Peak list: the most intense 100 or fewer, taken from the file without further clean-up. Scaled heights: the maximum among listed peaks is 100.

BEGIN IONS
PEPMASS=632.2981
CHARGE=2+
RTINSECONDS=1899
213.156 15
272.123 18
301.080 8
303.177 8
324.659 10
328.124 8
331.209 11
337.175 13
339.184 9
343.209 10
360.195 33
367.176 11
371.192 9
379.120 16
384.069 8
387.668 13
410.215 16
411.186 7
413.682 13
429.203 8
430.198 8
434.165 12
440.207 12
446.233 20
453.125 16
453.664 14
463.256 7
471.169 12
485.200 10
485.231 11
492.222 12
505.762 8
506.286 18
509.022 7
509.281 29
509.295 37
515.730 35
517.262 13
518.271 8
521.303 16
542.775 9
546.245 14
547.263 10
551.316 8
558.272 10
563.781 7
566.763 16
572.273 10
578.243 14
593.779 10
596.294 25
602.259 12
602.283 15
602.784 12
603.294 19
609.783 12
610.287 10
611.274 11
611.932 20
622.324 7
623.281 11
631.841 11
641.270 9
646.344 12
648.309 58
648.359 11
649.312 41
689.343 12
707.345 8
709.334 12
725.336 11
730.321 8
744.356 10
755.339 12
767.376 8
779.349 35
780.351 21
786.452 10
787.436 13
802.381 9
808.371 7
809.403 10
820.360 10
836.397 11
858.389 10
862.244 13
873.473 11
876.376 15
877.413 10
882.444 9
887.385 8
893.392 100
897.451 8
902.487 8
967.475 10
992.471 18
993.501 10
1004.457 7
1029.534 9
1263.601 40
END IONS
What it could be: {"GDVVNMMADGVR": "90%"}
Modifications: none; Formula: C50H86N16O18S2; Calculated monoisotopic mass: 1262.5747 Da; Precursor error: +5.5 ppm; Cleavages seen: 7 of 11; Species: Caulobacter vibrioides; Cleavage: one end was not made by the enzyme; Order taken from the database: G1-V3, G10-R12
Ions assigned: 331.209 -> y(3), 446.233 -> y(4), 517.262 -> y(5), 648.309 -> y(6), 324.659 -> y(6)^2, 779.349 -> y(7), 893.392 -> y(8), 992.471 -> y(9), 272.123 -> b(3), 371.192 -> b(4), 485.231 -> b(5), 429.203 -> y(4)-17, 876.376 -> y(8)-17, 623.281 -> precursor-18^2, 518.271 -> y(5) M+1, 649.312 -> y(6) M+1, 780.351 -> y(7) M+1

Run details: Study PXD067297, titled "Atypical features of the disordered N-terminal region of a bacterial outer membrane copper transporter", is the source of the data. Biological source: Caulobacter vibrioides NA1000. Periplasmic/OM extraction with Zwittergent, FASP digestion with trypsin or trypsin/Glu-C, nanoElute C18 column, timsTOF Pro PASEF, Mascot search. Recorded for this sample: strain: NA1000; medium: PYE. The digest was prepared with trypsin. The instrument was timsTOF Pro.